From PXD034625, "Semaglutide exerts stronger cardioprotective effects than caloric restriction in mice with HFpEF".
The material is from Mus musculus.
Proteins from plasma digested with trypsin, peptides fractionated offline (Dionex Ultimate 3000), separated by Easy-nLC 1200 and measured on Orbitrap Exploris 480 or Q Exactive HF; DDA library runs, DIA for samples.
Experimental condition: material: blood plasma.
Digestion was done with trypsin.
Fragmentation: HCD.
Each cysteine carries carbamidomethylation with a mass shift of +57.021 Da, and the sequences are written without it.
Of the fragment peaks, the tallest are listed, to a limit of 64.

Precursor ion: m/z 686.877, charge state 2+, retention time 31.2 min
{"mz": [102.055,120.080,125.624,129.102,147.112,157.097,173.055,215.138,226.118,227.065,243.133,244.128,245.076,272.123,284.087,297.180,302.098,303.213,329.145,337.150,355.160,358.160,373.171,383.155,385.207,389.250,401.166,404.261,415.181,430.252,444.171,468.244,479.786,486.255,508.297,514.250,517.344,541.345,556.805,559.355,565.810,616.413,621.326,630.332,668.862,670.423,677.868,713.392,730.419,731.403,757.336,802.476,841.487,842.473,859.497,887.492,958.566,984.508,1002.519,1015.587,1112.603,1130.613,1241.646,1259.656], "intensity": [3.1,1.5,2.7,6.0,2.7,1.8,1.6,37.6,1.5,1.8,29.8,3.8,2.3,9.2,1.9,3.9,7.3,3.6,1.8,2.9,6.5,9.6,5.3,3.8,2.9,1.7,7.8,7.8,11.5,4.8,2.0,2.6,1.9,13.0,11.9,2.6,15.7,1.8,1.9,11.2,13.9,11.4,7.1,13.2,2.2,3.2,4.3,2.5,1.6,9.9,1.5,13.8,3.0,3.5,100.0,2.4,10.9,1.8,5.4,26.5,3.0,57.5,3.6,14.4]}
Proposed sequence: not identified
Measured neutral mass: 1371.739 Da